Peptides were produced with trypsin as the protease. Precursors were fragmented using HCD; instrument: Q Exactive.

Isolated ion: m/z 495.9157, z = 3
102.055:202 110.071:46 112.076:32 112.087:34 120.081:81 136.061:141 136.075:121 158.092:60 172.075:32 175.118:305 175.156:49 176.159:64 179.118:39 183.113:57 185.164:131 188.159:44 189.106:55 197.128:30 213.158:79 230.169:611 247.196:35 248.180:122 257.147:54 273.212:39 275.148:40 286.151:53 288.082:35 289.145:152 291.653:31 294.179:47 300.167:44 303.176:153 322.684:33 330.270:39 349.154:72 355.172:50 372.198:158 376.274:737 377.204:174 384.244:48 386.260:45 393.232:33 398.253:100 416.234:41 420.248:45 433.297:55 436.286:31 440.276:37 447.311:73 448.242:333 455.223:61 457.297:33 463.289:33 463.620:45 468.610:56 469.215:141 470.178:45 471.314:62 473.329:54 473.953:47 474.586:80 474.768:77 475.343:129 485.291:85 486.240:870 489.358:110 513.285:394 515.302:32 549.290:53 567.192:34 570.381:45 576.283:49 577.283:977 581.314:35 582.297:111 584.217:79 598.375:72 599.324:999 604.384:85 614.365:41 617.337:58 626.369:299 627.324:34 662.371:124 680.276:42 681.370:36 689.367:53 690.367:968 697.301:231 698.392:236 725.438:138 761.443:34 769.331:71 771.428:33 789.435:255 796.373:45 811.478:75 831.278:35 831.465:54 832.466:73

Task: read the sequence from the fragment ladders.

The precursor is at m/z 495.9157, its charge is 3+, and its neutral mass is 1484.725 Da.

y ladder, starting at 19.018 for water plus a proton, read from the C-terminus:
y1 175.118: +156.100 = R
y2 303.176: +128.058 = Q
y3 470.178: +167.002 = S(+79.97)
y4 584.217: +114.039 = N
y5 697.301: +113.084 = L/I
y6 796.373: +99.072 = V
Beyond the last y ion, up to the whole peptide (MH+): 689.36 = an open gap

Reading from the N-terminal end, the b series starts at a proton (1.007):
b1 377.204: +376.197 = M(+15.99) with the terminal +229.16
b2 448.242: +71.038 = A
b3 577.283: +129.041 = E
b4 690.367: +113.084 = L/I
b5 789.435: +99.068 = V

Spectrum assigned to [TMT6plex]-M[Oxidation]AELVLNS[Phospho]QR (calc. 1484.726 Da). The ladders do not distinguish L from I.

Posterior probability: 0.99
Fragment ions: imm(E) (102.06), imm(R-NH3) (112.09), y1-NH3 (158.09), y1 (175.12), int. LV-CO (185.16), int. LV (213.16), whole tag (230.17), y2-NH3 (286.15), y5-H3PO4++ (300.17), y2 (303.18), y5++ (349.15), y3-H3PO4 (372.20), b1 (377.20), b2-CH4SO (384.24), a2 (420.25), b2 (448.24), y3 (470.18), y4-H3PO4 (486.24), b3-CH4SO (513.29), a3 (549.29), y4-NH3 (567.19), b3 (577.28), y4 (584.22), y5-H3PO4 (599.32), b4-CH4SO (626.37), a4 (662.37), y5-NH3 (680.28), b4 (690.37), y5 (697.30), y6-H3PO4 (698.39), b5-CH4SO (725.44), a5 (761.44), b5-H2O (771.43), b5 (789.44), y6 (796.37), y7-H3PO4 (811.48)